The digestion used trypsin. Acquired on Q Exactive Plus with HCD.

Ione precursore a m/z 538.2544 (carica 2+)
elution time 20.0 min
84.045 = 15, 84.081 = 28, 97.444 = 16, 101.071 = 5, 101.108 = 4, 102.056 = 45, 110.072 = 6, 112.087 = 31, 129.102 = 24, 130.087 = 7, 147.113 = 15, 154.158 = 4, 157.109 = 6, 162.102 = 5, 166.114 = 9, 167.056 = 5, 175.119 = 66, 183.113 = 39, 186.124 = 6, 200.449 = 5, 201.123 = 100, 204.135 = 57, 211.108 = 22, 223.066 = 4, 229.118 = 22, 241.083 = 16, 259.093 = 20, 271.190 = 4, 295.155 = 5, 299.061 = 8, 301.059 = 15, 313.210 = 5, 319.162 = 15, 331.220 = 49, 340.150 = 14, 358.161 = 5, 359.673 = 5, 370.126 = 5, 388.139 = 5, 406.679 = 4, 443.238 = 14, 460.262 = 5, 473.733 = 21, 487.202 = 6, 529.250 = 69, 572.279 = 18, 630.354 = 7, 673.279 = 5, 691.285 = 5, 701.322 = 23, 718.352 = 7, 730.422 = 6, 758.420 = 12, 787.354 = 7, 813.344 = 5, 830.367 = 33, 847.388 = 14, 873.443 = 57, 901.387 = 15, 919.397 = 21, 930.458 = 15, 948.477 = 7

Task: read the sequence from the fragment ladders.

The precursor has m/z 538.2544 and charge 2+, which gives a neutral mass of 1074.494 Da.

y series, C-terminal residue first, counted from water plus a proton (19.018):
y1 175.119: +156.101 = R
y2 331.220: +156.101 = R
y3 460.262: +129.042 = E
y5 718.352: +258.090 = a gap consistent with E + E
y6 847.388: +129.036 = E
Last y ion to MH+: 228.11 = a gap (could be D + L/I, or E + V, in either order)

Here is the b series, read from the N-terminus and starting from a proton (1.007):
b2 229.118: +228.111 = a gap (could be D + L/I, or E + V, or M + P, in either order)
b3 358.161: +129.043 = E
b4 487.202: +129.041 = E
b 901.387: +414.185 = a gap, left open
MH+ - H2O - last b ion: 156.10 = R

b 487.202 plus y 460.262 differs from the neutral mass plus two protons by 129.04 = E

Putting the steps together: (228.111 Da)EEEERR. This is not a full sequence.

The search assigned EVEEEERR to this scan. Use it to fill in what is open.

Gap 228.111 -> EV (228.111)
Calculated mass 1074.494 Da; observed 1074.494 Da.

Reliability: 99%
Peak identities: [(84.05, "E-18 immonium"), (102.06, "a1"), (112.09, "R-17 immonium"), (157.11, "y1-18"), (175.12, "y1"), (201.12, "a2"), (211.11, "b2-18"), (229.12, "b2"), (241.08, "internal EE-18"), (259.09, "internal EE"), (295.16, "y4^2"), (313.21, "y2-18"), (331.22, "y2"), (340.15, "b3-18"), (358.16, "b3"), (359.67, "y5^2"), (443.24, "y3-17"), (460.26, "y3"), (473.73, "y7^2"), (487.20, "b4"), (529.25, "precursor-18^2"), (572.28, "y4-17"), (701.32, "y5-17"), (718.35, "y5"), (830.37, "y6-17"), (847.39, "y6"), (901.39, "b7")]